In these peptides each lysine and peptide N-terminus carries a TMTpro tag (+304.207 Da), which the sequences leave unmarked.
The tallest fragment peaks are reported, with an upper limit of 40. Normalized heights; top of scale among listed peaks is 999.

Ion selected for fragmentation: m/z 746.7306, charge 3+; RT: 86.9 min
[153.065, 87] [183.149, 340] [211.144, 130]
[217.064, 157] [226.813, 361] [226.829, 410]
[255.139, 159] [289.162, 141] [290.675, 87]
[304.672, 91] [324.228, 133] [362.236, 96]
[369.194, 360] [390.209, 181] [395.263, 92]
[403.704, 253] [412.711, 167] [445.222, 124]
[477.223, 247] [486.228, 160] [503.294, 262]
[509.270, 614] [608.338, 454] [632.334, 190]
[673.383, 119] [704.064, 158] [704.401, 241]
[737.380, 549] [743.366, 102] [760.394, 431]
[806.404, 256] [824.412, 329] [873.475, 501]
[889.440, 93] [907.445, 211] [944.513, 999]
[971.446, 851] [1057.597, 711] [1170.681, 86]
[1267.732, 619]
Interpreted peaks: 183.149 is internal PL-CO, 211.144 is internal PL, 289.162 is y3, 324.228 is internal PLL, 362.236 is b1, 390.209 is y4, 395.263 is internal PLLA, 503.294 is y5, 509.270 is b2, 608.338 is b3, 632.334 is y6, 673.383 is b4-CH4SO, 737.380 is b4, 743.366 is y7-NH3, 760.394 is y7, 806.404 is b5-H2O, 824.412 is b5, 873.475 is y8, 907.445 is b6-CH4SO, 944.513 is y9, 971.446 is b6, 1057.597 is y10, 1170.681 is y11, 1267.732 is y12
Shortlist:
* GM[Oxidation]VESM[Oxidation]PLLALQELTGGR 99%
Monoisotopic mass: 2237.1720 Da
Backbone bonds with an ion: 15 of 17
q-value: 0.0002
Protein match: Electron transfer flavoprotein-ubiquinone oxidoreductase (etf-QO, Q6MPB3)
Protein positions: 415-432
Protein's organism: Bdellovibrio bacteriovorus
Observed mass: 2237.170 Da

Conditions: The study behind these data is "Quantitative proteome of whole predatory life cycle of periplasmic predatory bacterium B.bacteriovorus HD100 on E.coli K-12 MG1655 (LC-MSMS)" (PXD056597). Sampled organism(s): Bdellovibrio bacteriovorus HD100. Sample conditions: strain: HD100 and K-12 MG1655; material: cell pellet; genotype: wild type; medium: Ca/HEPES buffer. Proteins were proteolysed with trypsin. Spectra from Orbitrap Fusion Lumos.